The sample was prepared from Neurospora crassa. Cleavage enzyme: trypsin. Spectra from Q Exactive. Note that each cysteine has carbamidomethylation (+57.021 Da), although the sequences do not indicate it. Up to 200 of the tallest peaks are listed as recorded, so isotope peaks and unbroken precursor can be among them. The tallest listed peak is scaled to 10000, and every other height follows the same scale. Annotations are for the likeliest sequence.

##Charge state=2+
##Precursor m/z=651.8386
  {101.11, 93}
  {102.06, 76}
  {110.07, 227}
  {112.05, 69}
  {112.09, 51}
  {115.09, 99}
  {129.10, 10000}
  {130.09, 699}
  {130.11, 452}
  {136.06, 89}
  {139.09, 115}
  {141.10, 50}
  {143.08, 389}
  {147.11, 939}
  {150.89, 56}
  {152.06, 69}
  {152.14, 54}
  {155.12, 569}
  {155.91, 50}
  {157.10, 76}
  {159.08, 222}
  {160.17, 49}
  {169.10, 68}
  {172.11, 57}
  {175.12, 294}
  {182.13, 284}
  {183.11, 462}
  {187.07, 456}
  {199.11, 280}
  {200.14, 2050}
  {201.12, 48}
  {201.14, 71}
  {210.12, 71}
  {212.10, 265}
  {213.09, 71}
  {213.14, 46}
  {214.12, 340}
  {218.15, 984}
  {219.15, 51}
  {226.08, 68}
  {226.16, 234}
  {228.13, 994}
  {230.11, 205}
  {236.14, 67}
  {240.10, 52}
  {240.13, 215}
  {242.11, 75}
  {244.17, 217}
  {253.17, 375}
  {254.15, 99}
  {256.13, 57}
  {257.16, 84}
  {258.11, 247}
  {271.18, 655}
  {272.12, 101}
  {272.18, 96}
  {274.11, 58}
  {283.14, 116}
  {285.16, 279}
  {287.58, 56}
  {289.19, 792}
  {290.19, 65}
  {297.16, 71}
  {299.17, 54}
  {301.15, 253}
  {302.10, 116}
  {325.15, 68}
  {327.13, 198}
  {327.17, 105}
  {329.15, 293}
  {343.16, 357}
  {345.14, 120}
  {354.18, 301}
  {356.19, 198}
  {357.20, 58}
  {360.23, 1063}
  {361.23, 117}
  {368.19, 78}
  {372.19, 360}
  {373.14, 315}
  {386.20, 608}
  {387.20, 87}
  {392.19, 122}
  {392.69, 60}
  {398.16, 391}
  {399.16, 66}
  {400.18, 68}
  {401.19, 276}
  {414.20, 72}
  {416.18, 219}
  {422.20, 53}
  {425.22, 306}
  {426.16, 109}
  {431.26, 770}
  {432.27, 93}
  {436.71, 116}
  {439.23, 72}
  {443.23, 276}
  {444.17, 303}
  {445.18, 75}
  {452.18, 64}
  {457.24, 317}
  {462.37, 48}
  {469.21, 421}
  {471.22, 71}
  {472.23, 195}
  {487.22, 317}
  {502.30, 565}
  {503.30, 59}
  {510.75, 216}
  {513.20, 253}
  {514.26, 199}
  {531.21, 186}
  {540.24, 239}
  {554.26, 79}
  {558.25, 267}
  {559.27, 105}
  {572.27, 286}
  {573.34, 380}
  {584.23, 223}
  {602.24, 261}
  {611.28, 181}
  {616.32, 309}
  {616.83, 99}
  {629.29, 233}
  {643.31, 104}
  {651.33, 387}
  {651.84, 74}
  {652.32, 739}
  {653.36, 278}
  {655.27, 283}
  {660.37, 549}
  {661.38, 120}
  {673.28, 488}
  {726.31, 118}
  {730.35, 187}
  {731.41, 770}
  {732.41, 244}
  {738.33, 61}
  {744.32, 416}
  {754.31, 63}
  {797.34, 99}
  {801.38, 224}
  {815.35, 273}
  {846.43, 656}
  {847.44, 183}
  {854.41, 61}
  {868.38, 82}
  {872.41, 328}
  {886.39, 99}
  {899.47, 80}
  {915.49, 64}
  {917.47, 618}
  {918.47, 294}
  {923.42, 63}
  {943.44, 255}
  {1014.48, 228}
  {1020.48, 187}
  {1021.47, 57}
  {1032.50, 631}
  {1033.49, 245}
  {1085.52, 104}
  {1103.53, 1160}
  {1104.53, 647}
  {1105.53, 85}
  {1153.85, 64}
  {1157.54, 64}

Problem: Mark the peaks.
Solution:
129.10: y1-H2O
200.14: b2
1103.53: y13
360.23: y4
218.15: y2
147.11: y1
289.19: y3
731.41: y9
431.26: y5
130.09: y1-NH3
846.43: y10
271.18: b3
1104.53: y13 isotope
1032.50: y12
917.47: y11
386.20: b4
502.30: y6
660.37: y8
183.11: b2-NH3
187.07: internal-AD
130.11: y1-H2O isotope
143.08: internal-AA
573.34: y7
253.17: b3-H2O
214.12: internal-AAA
872.41: b10
457.24: b5
373.14: internal-ADAD
616.32: y14++
918.47: y11 isotope
572.27: b6
182.13: b2-H2O
285.16: internal-AAAA
401.19: b9++
212.10: internal-ASA-H2O
943.44: b11
301.15: internal-ASAA
258.11: internal-ADA
1033.49: y12 isotope
732.41: y9 isotope
1014.48: b12
801.38: b9
159.08: internal-AS
230.11: internal-ASA
472.23: b11++
847.44: y10 isotope
392.19: b9-H2O++
345.14: internal-ADAS
661.38: y8 isotope
361.23: y4 isotope
302.10: internal-DAD
436.71: b10++
1085.52: b13
643.31: b7
254.15: b3-NH3
616.83: y14++ isotope
115.09: internal-AA-CO
272.18: b3 isotope
432.27: y5 isotope
101.11: immonium K
1105.53: y13 2nd isotope
554.26: b6-H2O
368.19: b4-H2O
651.84: precursor++
439.23: b5-H2O
201.14: b2 isotope
290.19: y3 isotope
854.41: b10-H2O
392.69: b9-H2O++ isotope
503.30: y6 isotope
274.11: internal-DAS
219.15: y2 isotope
201.12: y2-NH3

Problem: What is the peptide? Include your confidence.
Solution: AKADADASAAAAAAK
Confidence in the match: 99%